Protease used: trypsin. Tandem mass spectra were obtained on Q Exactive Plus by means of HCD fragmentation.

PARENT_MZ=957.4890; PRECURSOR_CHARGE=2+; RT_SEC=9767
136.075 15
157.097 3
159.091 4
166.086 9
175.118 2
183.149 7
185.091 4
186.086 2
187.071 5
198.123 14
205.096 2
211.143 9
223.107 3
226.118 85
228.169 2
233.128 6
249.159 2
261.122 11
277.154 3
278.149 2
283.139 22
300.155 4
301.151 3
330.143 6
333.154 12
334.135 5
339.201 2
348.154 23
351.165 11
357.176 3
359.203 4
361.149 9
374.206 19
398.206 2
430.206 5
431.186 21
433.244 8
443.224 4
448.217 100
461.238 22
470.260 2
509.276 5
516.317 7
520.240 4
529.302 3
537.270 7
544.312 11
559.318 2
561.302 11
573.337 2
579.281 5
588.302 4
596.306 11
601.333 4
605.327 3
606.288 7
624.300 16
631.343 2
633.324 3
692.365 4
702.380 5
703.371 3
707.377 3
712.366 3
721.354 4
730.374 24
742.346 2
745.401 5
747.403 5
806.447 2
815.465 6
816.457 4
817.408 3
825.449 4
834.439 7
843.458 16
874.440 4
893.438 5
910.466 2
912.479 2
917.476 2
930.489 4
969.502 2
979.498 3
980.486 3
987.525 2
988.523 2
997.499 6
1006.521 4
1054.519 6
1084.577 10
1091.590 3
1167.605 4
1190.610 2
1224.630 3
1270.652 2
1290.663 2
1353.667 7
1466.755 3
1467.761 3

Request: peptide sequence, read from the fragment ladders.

With m/z 957.4890 and charge 2+, the precursor has a neutral mass of 1912.963 Da.

y series | from C-terminus | start H2O + H+ (19.018):
y1 166.086: +147.068 = F
y2 223.107: +57.021 = G
y3 351.165: +128.058 = Q
y4 448.217: +97.052 = P
y5 561.302: +113.085 = L/I
y 917.476: +356.174 = a gap that this step does not resolve
y 1290.663: +373.187 = a gap that this step does not resolve
The whole peptide (MH+) lies 623.31 above the last y ion, matching a gap that this step does not resolve

The b-ion series, read from the N-terminus, with a start of 1.007 (one proton):
b2 185.091: +184.084 = a gap that fits P + S (order open)
b3 348.154: +163.063 = Y
b4 461.238: +113.084 = L/I
b5 624.300: +163.062 = Y
b6 721.354: +97.054 = P
b7 834.439: +113.085 = L/I
b8 997.499: +163.060 = Y
b9 1054.519: +57.020 = G
b10 1167.605: +113.086 = L/I
b11 1224.630: +57.025 = G
b12 1353.667: +129.037 = E
b13 1466.755: +113.088 = L/I

Putting the steps together: <184.084>YLYPLYGLGELPQGF. This is not a full sequence. L is written for L/I.

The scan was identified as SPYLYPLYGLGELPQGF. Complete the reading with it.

184.084 Da is SP, whose residues add up to 184.085.
Calculated mass 1912.961 Da; observed 1912.963 Da.

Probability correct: 99%
Matched peaks: 136.075 [imm(Y)] | 157.097 [a2+] | 166.086 [y1+] | 185.091 [b2+] | 205.096 [y2-H2O+] | 223.107 [y2+] | 283.139 [internal PQG] | 300.155 [internal LGE] | 330.143 [b3-H2O+] | 333.154 [y3-H2O+] | 334.135 [y3-NH3+] | 339.201 [internal LPQ] | 348.154 [b3+] | 351.165 [y3+] | 357.176 [internal GLGE] | 374.206 [internal PYL] | 430.206 [y4-H2O+] | 433.244 [a4+] | 443.224 [b4-H2O+] | 448.217 [y4+] | 461.238 [b4+] | 537.270 [internal PYLY] | 544.312 [internal PLYGL] | 561.302 [y5+] | 596.306 [a5+] | 601.333 [internal PLYGLG] | 606.288 [b5-H2O+] | 624.300 [b5+] | 721.354 [b6+] | 747.403 [internal PYLYPL] | 806.447 [a7+] | 834.439 [b7+] | 917.476 [y9+] | 969.502 [a8+] | 979.498 [b8-H2O+] | 997.499 [b8+] | 1054.519 [b9+] | 1167.605 [b10+] | 1224.630 [b11+] | 1290.663 [y12+] | 1353.667 [b12+] | 1466.755 [b13+] | 1467.761 [b13+ M+1]